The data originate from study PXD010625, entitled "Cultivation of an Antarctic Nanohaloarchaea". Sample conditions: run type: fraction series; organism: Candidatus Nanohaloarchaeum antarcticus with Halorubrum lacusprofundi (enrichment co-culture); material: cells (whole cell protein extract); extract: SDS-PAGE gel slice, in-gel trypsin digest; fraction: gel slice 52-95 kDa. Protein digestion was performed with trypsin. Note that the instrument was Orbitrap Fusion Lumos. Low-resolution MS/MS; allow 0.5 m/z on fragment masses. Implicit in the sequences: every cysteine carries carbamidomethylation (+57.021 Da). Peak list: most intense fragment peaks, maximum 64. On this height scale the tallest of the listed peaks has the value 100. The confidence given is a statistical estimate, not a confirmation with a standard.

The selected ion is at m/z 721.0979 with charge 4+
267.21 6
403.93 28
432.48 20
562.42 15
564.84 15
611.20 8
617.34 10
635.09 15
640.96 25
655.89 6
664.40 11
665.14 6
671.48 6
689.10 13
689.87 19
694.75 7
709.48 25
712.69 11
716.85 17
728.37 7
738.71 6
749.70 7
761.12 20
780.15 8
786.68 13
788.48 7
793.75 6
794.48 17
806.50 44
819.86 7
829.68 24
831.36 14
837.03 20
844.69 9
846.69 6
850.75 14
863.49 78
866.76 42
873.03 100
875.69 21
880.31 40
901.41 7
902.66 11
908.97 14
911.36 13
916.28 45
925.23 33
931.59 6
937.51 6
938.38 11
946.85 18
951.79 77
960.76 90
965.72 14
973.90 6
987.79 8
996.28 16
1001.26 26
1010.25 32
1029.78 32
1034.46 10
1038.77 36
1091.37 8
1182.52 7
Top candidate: EHEEAARDEDGRLLAGVAVGPFEEER [99%]
Chemical formula: C121H189N37O45
Mass error: -0.5 ppm
Intensity explained: 60%
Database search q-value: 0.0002
Precursor neutral mass: 2880.362 Da
Fragment assignments: {"y4": 562.42, "y5": 709.48, "y6": 806.50, "y6++": 403.93, "y7": 863.49, "y7++": 432.48, "y16++": 850.75, "y22+++": 786.68, "y23+++": 829.68, "b2": 267.21, "b8": 938.38, "b10": 1182.52, "b16++": 875.69, "b17++": 925.23, "b17+++": 617.34, "b18++": 960.76, "b18+++": 640.96, "b19++": 1010.25, "b20++": 1038.77, "y6-H2O": 788.48, "b17-H2O++": 916.28, "b18-H2O++": 951.79, "b19-H2O++": 1001.26, "b16-H2O++ or y24-H2O+++": 866.76, "b20-H2O++ or y19++": 1029.78, "precursor-H2O++++": 716.85}